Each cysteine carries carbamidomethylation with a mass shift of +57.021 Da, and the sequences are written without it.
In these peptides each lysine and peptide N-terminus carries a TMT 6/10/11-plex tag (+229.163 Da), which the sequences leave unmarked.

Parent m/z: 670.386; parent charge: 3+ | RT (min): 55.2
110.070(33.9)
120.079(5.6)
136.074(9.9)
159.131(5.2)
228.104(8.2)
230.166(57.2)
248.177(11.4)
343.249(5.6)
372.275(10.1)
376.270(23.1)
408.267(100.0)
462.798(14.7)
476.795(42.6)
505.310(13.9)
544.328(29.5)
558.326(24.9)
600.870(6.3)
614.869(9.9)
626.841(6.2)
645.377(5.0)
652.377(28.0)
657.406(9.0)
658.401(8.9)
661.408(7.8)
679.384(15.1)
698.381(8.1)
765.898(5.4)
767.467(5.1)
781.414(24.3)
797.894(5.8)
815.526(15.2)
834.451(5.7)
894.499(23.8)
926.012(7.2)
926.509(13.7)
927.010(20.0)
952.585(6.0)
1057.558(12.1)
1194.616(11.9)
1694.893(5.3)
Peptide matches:
  LKDHYLEFEK: confident, 99%
Modified residues: only the fixed ones
Calculated mass: 2008.1602 Da
Matched intensity: 70%
Bonds covered: 8 of 9
Protein match: PH and SEC7 domain-containing protein 3 (Psd3, Q2PFD7)
Taxon: Mus musculus
Fragment assignments:
m/z 110.070: Imm-H
m/z 120.079: Imm-F
m/z 136.074: Imm-Y
m/z 230.166: whole tag
m/z 343.249: b1
m/z 376.270: y1
m/z 408.267: b3^2+
m/z 476.795: b4^2+
m/z 505.310: y2
m/z 558.326: b5^2+
m/z 614.869: b6^2+
m/z 652.377: y3
m/z 679.384: b7^2+
m/z 781.414: y4
m/z 815.526: b3
m/z 894.499: y5
m/z 952.585: b4
m/z 1057.558: y6
m/z 1194.616: y7

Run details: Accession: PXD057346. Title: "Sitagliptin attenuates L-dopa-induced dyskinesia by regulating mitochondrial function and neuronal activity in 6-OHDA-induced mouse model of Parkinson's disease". The biological material was derived from Mus musculus. Sample details: run type: fraction series; material: striatum; mixed conditions: vehicle + L-dopa and sitagliptin + L-dopa; fraction: fraction 09. Enzymatic digestion was performed using trypsin. Fragmentation: HCD; instrument: Orbitrap Exploris 240.